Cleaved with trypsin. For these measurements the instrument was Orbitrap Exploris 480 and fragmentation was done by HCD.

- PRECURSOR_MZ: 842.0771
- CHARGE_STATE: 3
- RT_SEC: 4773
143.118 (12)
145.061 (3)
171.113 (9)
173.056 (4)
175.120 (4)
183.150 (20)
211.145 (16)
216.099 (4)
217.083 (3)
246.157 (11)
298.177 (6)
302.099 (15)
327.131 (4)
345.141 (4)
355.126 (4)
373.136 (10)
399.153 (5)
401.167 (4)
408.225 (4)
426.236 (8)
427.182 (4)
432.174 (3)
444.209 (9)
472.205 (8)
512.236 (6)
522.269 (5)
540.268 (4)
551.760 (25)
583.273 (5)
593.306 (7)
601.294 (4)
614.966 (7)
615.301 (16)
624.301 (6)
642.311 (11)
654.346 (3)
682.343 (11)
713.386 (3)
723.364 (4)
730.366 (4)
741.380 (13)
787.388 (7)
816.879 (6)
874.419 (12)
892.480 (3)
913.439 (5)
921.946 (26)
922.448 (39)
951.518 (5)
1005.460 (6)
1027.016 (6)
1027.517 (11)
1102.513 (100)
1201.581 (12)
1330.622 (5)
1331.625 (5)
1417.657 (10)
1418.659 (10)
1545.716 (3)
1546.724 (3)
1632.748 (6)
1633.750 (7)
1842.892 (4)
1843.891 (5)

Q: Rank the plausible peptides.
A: VAN(+0.98)GEPLPLSQSEVPMSGHAFEAR, probability 95%

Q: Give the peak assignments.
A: 1102.513 -> y(10); 922.448 -> y(17)^2 iso1; 921.946 -> y(17)^2; 551.760 -> y(10)^2; 183.150 -> internal PL-CO; 211.145 -> internal PL; 302.099 -> internal N(+0.98)GE; 1201.581 -> y(11); 874.419 -> y(8); 143.118 -> a(2); 1027.517 -> y(19)^2 iso1; 246.157 -> y(2); 642.311 -> internal PLSQSE; 682.343 -> b(7); 1418.659 -> y(13) iso1; 1417.657 -> y(13); 373.136 -> internal AN(+0.98)GE; 444.209 -> a(5); 171.113 -> b(2); 472.205 -> b(5); 426.236 -> internal PLSQ; 593.306 -> y(5); 787.388 -> y(7); 1633.750 -> y(15) iso1; 298.177 -> internal PLS; 1027.016 -> y(19)^2; 816.879 -> y(15)^2; 1005.460 -> y(9); 1632.748 -> y(15); 522.269 -> y(4); 913.439 -> y(17)-NH3^2; 1331.625 -> y(12) iso1; 1330.622 -> y(12); 1843.891 -> y(17) iso1; 399.153 -> internal N(+0.98)GEP; 175.120 -> y(1); 216.099 -> internal SQ; 173.056 -> internal N(+0.98)G; 345.141 -> internal QSE; 327.131 -> internal QSE-H2O; 730.366 -> y(6); 1842.892 -> y(17); 601.294 -> y(11)^2; 432.174 -> internal SQSE; 145.061 -> internal SG; 1546.724 -> y(14) iso1; 1545.716 -> y(14); 654.346 -> a(7); 217.083 -> internal SE; 892.480 -> b(9)

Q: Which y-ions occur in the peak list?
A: y1, y2, y4, y5, y6, y7, y8, y9, y10, y11, y12, y13, y14, y15, y17 and y19.

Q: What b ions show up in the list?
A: b2, b5, b7 and b9.

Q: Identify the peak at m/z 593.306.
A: m/z 593.306, ion y(5), the last 5 residues (AFEAR), charge 1+.